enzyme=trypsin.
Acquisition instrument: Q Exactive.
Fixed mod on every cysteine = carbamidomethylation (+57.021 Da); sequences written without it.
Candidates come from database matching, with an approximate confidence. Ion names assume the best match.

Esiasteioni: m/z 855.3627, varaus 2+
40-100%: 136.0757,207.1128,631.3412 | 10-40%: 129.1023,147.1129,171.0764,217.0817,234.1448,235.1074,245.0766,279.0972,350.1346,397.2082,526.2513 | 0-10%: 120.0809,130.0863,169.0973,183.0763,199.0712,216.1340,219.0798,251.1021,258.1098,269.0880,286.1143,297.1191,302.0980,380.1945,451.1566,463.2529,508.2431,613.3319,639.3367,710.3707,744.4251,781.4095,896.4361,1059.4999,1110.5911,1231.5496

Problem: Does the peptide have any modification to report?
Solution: No modifications to list.

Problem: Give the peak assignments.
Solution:
129.1023,y1-H2O
130.0863,y1-NH3
136.0757,Imm-Y
147.1129,y1
207.1128,a2
216.1340,y2-H2O
217.0817,internal-DE-CO
234.1448,y2
235.1074,b2
245.0766,internal-DE
251.1021,internal-YS
258.1098,internal-DAA
279.0972,internal-YD
302.0980,internal-DEG
350.1346,b3
397.2082,y3
508.2431,y4-H2O
526.2513,y4
639.3367,y5
710.3707,y6
781.4095,y7
896.4361,y8
1059.4999,y9
1231.5496,y11

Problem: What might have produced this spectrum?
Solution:
* AYDEGDYDAAIEYSK (near certain)

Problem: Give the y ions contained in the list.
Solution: y1, y2, y3, y4, y5, y6, y7, y8, y9 and y11.

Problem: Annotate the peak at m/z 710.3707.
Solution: mz=710.3707; ion=y6; description=the last 6 residues (AIEYSK), charge 1+